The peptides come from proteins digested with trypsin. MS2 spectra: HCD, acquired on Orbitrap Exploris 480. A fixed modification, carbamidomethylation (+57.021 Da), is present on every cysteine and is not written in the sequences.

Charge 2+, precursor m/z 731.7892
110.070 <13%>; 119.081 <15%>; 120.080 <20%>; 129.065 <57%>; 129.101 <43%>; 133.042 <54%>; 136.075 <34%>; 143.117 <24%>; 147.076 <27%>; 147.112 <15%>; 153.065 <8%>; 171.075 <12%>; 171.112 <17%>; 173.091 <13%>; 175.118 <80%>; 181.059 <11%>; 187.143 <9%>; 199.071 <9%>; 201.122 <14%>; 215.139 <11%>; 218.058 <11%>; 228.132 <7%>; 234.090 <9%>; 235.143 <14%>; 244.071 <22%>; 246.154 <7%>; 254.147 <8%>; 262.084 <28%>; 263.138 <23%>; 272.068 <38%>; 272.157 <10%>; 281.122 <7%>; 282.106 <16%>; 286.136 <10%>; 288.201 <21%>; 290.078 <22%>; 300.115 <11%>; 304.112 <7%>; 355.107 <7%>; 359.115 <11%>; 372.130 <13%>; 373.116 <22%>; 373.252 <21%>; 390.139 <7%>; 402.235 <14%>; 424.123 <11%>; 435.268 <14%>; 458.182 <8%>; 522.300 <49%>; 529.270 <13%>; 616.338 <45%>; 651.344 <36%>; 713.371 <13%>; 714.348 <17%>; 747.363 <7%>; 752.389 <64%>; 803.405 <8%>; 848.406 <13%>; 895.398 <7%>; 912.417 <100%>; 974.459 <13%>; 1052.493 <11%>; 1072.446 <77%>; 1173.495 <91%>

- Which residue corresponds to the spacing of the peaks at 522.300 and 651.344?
  Gap 129.044: glutamate (E), residue mass 129.043.

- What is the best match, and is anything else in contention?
  ECTCCTESFIR (0.99)

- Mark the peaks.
  120.080 immonium F; 133.042 immonium C(cam); 175.118 y_1; 262.084 a_2; 272.068 b_2-H2O; 288.201 y_2; 290.078 b_2; 373.116 b_3-H2O; 435.268 y_3; 522.300 y_4; 651.344 y_5; 752.389 y_6; 895.398 y_7-NH3; 912.417 y_7; 1072.446 y_8; 1173.495 y_9

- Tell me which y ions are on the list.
  y1, y2, y3, y4, y5, y6, y7, y8 and y9.

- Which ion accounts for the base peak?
  m/z 912.417, ion y_7, the last 7 residues (CTESFIR), charge 1+.

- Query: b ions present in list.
  b2.